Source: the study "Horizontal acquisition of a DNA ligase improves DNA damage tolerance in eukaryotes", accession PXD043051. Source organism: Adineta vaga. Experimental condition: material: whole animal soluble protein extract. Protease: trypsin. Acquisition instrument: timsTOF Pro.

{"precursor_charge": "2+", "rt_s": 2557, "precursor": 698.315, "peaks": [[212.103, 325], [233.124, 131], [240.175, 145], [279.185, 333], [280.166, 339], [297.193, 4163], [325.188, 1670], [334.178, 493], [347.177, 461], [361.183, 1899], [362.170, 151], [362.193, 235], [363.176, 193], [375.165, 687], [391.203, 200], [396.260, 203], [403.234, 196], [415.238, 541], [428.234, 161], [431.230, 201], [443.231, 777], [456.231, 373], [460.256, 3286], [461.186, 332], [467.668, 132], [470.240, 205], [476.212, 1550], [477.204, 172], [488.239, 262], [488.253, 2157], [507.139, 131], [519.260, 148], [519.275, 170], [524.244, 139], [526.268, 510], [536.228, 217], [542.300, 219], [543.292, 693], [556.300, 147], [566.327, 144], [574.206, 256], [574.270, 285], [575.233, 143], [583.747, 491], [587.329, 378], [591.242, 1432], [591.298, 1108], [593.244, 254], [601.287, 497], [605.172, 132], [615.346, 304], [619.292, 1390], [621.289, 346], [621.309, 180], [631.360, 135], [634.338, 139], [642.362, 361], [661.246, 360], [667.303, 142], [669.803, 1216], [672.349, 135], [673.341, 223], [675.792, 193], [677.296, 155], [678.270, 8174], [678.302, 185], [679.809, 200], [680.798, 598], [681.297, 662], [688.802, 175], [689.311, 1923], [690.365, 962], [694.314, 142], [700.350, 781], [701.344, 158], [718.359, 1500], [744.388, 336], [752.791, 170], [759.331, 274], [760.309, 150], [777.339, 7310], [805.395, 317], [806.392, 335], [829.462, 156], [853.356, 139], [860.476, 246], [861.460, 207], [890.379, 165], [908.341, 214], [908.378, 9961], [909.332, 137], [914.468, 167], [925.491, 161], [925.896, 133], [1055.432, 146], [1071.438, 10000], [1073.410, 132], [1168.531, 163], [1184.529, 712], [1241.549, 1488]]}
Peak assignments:
b3: 212.103
a4: 297.193
b4: 325.188
internal GLY: 334.178
y3: 361.183
internal PGLY: 431.230
a5: 460.256
b5-H2O: 470.240
y4: 476.212
b5: 488.253
y9++: 536.228
y5-NH3: 574.206
y5: 591.242
a6: 591.298
b6-H2O: 601.287
b6: 619.292
y6-NH3: 661.246
y12++: 669.803
y6: 678.270
parent-H2O++: 689.311
a7: 690.365
b7-H2O: 700.350
b7: 718.359
y7-H2O: 759.331
y7-NH3: 760.309
y7: 777.339
b8: 805.395
y8-H2O: 890.379
y8: 908.378
y9: 1071.438
y10: 1184.529
y11: 1241.549
Candidate: GPGLYMVSDDGER
How sure: 99%
Mods: none
Elemental formula: C58H90N16O22S
Matched intensity: 79%
Bond coverage: 10 of 12
Precursor neutral mass: 1394.615 Da